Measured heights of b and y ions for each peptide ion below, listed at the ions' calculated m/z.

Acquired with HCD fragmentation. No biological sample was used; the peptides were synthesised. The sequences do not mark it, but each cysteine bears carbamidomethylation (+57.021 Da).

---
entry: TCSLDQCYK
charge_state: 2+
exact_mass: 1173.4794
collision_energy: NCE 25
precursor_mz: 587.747
data:
  147.113: 46  # y1
  262.086: 473  # b2
  310.176: 36  # y2
  349.118: 87  # b3
  413.692: 1  # y6^2
  457.208: 6  # y7^2
  462.202: 16  # b4
  470.207: 56  # y3
  537.223: 190  # y8^2
  577.229: 34  # b5
  598.265: 91  # y4
  705.287: 9  # b6
  713.292: 225  # y5
  826.376: 167  # y6
  865.318: 9  # b7
  913.408: 1000  # y7
  1028.381: 8  # b8
  1073.439: 22  # y8

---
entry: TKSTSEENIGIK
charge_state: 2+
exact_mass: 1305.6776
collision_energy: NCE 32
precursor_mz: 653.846
data:
  147.113: 100  # y1
  230.150: 402  # b2
  260.197: 25  # y2
  317.182: 80  # b3
  317.218: 135  # y3
  418.230: 9  # b4
  430.302: 72  # y4
  544.345: 76  # y5
  603.322: 154  # y11^2
  673.388: 67  # y6
  802.430: 57  # y7
  877.390: 24  # b8
  889.463: 175  # y8
  990.510: 281  # y9
  1047.495: 32  # b10
  1077.542: 1000  # y10
  1160.579: 23  # b11

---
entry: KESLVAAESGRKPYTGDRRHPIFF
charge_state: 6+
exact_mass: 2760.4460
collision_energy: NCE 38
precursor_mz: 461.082
data:
  166.086: 740  # y1
  173.092: 313  # b3^2
  258.145: 706  # b2
  313.155: 302  # y2
  345.177: 385  # b3
  458.261: 1000  # b4
  486.780: 661  # y7^2
  523.292: 101  # y4
  557.329: 127  # b5
  597.307: 104  # b17^3
  597.325: 104  # y14^3
  616.332: 92  # y15^3
  623.328: 96  # y10^2
  645.343: 695  # y16^3
  660.350: 68  # y5
  688.357: 783  # y17^3
  712.036: 512  # y18^3
  735.715: 136  # y19^3
  753.386: 305  # y12^2
  817.434: 136  # y13^2
  915.478: 53  # b9

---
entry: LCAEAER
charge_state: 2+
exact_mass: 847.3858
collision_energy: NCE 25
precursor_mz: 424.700
data:
  175.119: 35  # y1
  274.122: 247  # b2
  304.162: 14  # y2
  345.159: 29  # b3
  368.158: 225  # y6^2
  375.199: 81  # y3
  474.202: 5  # b4
  504.241: 155  # y4
  575.278: 1000  # y5
  735.309: 387  # y6

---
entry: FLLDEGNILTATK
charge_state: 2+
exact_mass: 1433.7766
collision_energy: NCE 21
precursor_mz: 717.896
data:
  147.113: 181  # y1
  261.160: 1000  # b2
  374.244: 118  # b3
  420.245: 152  # y4
  489.271: 94  # b4
  533.329: 117  # y5
  587.819: 485  # y11^2
  675.335: 220  # b6
  817.478: 319  # y8
  946.520: 224  # y9
  1061.547: 480  # y10
  1174.631: 774  # y11

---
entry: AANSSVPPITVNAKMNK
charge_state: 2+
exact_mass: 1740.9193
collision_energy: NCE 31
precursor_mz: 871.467
data:
  143.081: 10  # b2
  147.113: 8  # y1
  257.124: 43  # b3
  261.156: 14  # y2
  344.156: 51  # b4
  392.196: 10  # y3
  431.188: 36  # b5
  530.257: 17  # b6
  558.316: 35  # y10^2
  606.842: 350  # y11^2
  705.371: 37  # y6
  804.440: 14  # y7
  905.487: 38  # y8
  1115.624: 73  # y10
  1212.677: 1000  # y11
  1311.745: 53  # y12

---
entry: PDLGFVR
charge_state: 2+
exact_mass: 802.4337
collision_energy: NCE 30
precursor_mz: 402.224
data:
  175.119: 154  # y1
  213.087: 496  # b2
  274.187: 32  # y2
  326.171: 45  # b3
  421.256: 45  # y3
  478.277: 464  # y4
  591.361: 708  # y5
  706.388: 1000  # y6

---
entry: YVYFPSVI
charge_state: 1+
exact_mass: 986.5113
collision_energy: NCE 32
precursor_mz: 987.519
data:
  132.102: 21  # y1
  231.170: 190  # y2
  263.139: 1000  # b2
  318.202: 53  # y3
  415.255: 562  # y4
  426.202: 404  # b3
  562.324: 129  # y5
  573.271: 43  # b4
  670.324: 9  # b5

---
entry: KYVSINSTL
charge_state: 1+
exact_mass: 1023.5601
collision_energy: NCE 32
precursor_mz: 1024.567
data:
  292.166: 132  # b2
  391.234: 603  # b3
  478.266: 638  # b4
  591.350: 1000  # b5
  634.341: 109  # y6
  705.393: 370  # b6
  792.425: 232  # b7
  893.473: 498  # b8